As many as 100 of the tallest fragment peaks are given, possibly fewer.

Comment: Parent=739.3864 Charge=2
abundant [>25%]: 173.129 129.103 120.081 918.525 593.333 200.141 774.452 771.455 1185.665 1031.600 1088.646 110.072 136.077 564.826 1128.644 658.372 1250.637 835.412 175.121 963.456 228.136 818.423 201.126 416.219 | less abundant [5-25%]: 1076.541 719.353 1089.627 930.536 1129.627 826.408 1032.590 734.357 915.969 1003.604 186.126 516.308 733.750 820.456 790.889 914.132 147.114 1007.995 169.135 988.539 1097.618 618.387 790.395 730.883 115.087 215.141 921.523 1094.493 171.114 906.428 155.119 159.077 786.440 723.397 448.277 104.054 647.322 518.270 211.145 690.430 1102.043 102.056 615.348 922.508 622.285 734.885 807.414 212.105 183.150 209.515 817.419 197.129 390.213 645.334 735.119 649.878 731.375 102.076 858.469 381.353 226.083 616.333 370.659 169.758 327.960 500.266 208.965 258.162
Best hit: NIFDGLVTTTPDGK
Confidence in the match: 0.90
Chemical formula: C65H104N16O23; Precursor error: +8.3 ppm; Matched intensity: 17%; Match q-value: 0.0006; Protein match: Glutathione-binding protein GsiB (DEACI_3785, A0A8S0X7J9); Organism: Acididesulfobacillus acetoxydans; Precursor neutral mass: 1476.758 Da; Order not shown by the fragments: N1-I2, F3-D4, G5-T10, P11-G13
Fragment ions: F immonium = 120.081, y(1)-18 = 129.103, y(1) = 147.114, y(2)-18 = 186.126, a(2) = 200.141, b(2) = 228.136, y(4) = 416.219, y(10) = 988.539, y(12) = 1250.637
Probably co-isolated: RPIGSFIFLGPTGVGKTELAR/3 at m/z 739.43, with y(1) = 175.121, b(6) = 658.372, b(7) = 771.455, y(7) = 774.452, b(8) = 918.525, y(10) = 1031.600, y(11) = 1128.644, y(12) = 1185.665

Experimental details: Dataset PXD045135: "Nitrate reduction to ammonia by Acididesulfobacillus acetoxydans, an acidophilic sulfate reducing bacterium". The analysed material came from Acididesulfobacillus acetoxydans. Experimental condition: strain: DSM 29876; material: cells; medium: anoxic basal medium with glycerol and yeast extract; time: mid-exponential phase; treatment: nitrate as electron acceptor (20 mM nitrate). Cleavage enzyme: trypsin. Note that the data were acquired on Orbitrap Exploris 480 with HCD fragmentation.